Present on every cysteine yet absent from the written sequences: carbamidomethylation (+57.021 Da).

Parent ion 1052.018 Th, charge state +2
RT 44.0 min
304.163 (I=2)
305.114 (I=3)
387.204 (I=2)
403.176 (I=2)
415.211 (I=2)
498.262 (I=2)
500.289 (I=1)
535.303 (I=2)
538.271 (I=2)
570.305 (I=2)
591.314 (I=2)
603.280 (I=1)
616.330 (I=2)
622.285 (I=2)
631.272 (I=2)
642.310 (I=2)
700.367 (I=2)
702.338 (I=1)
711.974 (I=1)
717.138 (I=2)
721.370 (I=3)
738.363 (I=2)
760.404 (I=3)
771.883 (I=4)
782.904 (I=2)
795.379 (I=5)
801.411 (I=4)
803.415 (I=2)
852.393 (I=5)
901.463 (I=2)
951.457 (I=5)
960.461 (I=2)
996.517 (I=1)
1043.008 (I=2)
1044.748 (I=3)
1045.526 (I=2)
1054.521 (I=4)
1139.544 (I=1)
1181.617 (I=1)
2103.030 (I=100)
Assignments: 304.163 [y2], 415.211 [b4], 702.338 [b7-H2O], 738.363 [y6], 795.379 [y7], 801.411 [b8-H2O], 852.393 [y8], 901.463 [y16 2+], 951.457 [y9], 1043.008 [prec-H2O 2+], 2103.030 [prec]
Assignment: VSDLFGTVFWVGGPHEAER - 90%
Mods: none
Elemental formula: C97H139N25O28
Explained intensity: 68%
Bond coverage: 7 of 18
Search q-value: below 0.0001

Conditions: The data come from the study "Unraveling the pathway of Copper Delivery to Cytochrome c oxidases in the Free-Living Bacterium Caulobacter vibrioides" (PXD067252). The sample was taken from Caulobacter vibrioides NA1000. Experimental condition: strain: NA1000; material: whole cells. Cleavage enzyme: trypsin. The data come from timsTOF Pro.